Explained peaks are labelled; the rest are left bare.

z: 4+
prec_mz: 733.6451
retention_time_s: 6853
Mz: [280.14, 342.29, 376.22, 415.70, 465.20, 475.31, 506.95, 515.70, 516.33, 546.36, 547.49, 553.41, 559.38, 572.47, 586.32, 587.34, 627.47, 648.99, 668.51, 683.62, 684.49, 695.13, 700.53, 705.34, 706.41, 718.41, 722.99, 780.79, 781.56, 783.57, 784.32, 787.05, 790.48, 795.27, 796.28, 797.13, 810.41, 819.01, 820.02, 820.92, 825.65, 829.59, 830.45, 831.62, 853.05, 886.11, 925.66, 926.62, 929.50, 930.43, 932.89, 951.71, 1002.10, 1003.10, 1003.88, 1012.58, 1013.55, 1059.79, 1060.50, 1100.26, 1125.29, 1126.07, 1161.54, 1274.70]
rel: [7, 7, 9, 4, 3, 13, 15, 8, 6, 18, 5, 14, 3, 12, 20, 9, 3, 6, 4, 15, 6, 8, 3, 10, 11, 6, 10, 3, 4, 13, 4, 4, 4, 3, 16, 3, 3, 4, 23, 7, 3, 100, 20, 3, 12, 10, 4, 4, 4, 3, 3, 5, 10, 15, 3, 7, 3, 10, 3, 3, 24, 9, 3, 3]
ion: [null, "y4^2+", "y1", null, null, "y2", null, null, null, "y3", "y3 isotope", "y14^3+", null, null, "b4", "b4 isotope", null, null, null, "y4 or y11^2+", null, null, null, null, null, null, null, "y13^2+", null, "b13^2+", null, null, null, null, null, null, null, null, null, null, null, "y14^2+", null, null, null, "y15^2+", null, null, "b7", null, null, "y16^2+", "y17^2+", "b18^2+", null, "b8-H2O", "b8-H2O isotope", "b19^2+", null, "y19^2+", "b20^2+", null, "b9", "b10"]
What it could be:
- [+229.1629]-VEGAFPVTMLPGDGVGPELMHAVK[+229.1629] plus a sodium ion in place of a proton (+21.982 Da), site not determined [strong]
Protein: Isocitrate dehydrogenase [NAD] subunit, mitochondrial (Idh3b, Q91VA7); Residues: 44-67; Protein's organism: Mus musculus

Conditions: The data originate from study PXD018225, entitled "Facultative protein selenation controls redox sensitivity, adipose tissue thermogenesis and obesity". Sample from Mus musculus. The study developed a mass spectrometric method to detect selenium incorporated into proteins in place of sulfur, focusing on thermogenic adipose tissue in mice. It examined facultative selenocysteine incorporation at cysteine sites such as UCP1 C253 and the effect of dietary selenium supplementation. The digesting enzyme was trypsin. How were the spectra acquired? On LTQ Orbitrap Velos, using CID. Fragment m/z values are accurate only to about 0.5.